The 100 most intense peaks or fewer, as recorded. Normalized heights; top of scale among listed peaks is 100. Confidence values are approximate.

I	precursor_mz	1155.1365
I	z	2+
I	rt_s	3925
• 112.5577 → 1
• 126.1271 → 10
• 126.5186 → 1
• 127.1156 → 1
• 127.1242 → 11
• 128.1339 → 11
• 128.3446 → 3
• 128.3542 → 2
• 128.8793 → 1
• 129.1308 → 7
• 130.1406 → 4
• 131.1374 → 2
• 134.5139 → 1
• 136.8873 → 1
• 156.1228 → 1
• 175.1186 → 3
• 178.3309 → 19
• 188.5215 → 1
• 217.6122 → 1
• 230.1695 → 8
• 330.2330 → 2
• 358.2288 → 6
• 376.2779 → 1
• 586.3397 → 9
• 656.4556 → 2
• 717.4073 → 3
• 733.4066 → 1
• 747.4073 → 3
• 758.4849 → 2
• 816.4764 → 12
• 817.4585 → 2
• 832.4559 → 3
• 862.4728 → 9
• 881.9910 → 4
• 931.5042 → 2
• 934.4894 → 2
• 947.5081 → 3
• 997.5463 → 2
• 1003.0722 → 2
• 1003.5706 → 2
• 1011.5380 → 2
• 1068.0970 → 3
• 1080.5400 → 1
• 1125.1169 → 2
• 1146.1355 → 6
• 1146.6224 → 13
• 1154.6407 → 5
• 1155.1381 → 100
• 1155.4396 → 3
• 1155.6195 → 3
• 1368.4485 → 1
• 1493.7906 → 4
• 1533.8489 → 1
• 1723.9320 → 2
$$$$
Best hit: [TMT6plex]-QLDFNSSK[TMT6plex]DVAVMQLR
How sure: firm, 99%
Formula: C95[13C]8H171N25[15N]2O30S | Monoisotopic mass: 2308.2615 Da | Precursor mass error: -1.3 ppm | Bond coverage: 12 of 15 | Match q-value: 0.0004 | Protein: Coatomer subunit alpha (COPA, P53621) | Protein positions: 343-358 | Neutral mass: 2308.258 Da | Order taken from the database: L2-D3, N5-S6, S7-K8
Fragment matches:
126.1271: reporter
127.1242: reporter
128.1339: reporter
129.1308: reporter
130.1406: reporter
131.1374: reporter
175.1186: y1+
230.1695: cleaved tag
330.2330: a1+
358.2288: b1+
586.3397: b3+
717.4073: y6+
733.4066: b4+
747.4073: b9++
816.4764: y7+
832.4559: b11++
862.4728: y13++
881.9910: b12++
931.5042: y8+
934.4894: b6+
947.5081: b13++
1011.5380: b14++
1146.1355: precursor-H2O++
1146.6224: precursor-NH3++
1155.1381: precursor++
1493.7906: b9+
1723.9320: y13+

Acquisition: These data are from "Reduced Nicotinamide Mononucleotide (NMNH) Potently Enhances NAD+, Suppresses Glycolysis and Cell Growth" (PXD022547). This sample is of Homo sapiens origin. Conditions of this sample: material: cultured cells. Protease: trypsin. MS instrument: Orbitrap Fusion Lumos | fragmentation: HCD.